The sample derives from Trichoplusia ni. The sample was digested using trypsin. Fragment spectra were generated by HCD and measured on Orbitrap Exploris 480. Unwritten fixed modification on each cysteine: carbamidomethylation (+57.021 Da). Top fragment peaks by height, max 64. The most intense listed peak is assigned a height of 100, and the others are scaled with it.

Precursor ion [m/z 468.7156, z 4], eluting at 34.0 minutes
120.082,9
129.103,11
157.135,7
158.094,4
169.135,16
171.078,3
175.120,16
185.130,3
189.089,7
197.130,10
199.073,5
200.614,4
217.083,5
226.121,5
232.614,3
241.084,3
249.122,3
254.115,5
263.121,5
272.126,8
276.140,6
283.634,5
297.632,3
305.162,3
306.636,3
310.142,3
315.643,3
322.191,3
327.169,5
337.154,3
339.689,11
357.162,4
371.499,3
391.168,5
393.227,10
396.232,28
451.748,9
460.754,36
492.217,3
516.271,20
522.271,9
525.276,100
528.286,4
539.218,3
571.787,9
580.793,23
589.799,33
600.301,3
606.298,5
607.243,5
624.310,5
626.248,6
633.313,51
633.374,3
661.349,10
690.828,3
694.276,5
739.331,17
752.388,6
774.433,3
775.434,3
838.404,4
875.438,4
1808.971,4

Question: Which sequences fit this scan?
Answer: M[Oxidation]KDTDSEEEIREAFR (almost certain)

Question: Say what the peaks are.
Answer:
175.120 y1+
322.191 y2+
393.227 y3+
522.271 y4+
339.689 y5++
396.232 y6++
460.754 y7++
525.276 y8++
589.799 y9++
633.313 y10++
690.828 y11++
276.140 b2+
391.168 b3+
492.217 b4+
607.243 b5+
694.276 b6+
158.094 y1-NH3+
305.162 y2-NH3+
661.349 y5-NH3+
774.433 y6-NH3+
451.748 y7-H2O++
516.271 y8-H2O++
580.793 y9-H2O++
624.310 y10-H2O++
327.169 b3-CH4SO+
189.089 int(DT-CO)
199.073 int(DT-H2O)
217.083 int(DT)
120.082 imm F
775.434 y6-NH3+ iso1

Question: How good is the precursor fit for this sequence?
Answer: The theoretical value, m/z 468.7165, yields a relative error of -1.8 ppm.

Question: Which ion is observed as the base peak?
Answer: m/z 525.276 represents y8++, namely the last 8 residues (EEIREAFR), charge 2+.

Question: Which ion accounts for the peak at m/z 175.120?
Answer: At m/z 175.120: y1+, corresponding to the last residue (R), charge 1+.

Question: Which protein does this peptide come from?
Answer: Calmodulin isoform X1 (LOC113505800, A0A7E5WVW2), residues 81 to 95.